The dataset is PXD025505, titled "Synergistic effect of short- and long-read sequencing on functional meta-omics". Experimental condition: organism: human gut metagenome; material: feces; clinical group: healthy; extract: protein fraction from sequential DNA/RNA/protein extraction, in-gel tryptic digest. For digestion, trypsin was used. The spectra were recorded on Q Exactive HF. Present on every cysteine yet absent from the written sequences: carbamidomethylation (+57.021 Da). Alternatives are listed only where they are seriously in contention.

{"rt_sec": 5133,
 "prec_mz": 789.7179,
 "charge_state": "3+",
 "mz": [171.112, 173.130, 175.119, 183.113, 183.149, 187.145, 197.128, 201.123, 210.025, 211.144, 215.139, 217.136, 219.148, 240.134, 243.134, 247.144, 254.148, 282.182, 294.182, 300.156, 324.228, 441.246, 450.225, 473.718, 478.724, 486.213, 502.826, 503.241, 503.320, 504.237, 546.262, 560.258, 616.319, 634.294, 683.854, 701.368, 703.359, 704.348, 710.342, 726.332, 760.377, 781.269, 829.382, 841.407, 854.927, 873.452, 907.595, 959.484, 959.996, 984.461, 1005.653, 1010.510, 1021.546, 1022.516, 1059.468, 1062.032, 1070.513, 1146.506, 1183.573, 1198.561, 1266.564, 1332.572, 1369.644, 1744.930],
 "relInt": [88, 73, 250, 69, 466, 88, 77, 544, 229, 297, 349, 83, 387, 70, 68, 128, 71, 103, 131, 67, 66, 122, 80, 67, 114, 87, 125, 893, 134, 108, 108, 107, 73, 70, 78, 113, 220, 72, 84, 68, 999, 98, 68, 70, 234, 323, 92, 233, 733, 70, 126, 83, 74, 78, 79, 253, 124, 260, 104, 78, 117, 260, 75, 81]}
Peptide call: DIPLYGTTHADYFLGSIPCAR
P(correct): 0.90
Mods: only the fixed ones; Formula: C107H159N27O32S; Calculated monoisotopic mass: 2366.1365 Da; Matched intensity: 33%; Observed mass: 2366.132 Da
Marked peaks: 760.377 [b7], 503.241 [y4], 201.123 [a2], 873.452 [y8], 175.119 [y1], 703.359 [y6], 1183.573 [y10], 486.213 [y4-NH3], 1369.644 [y12], 616.319 [y5], 300.156 [y5-NH3²⁺], 324.228 [int(IPL)]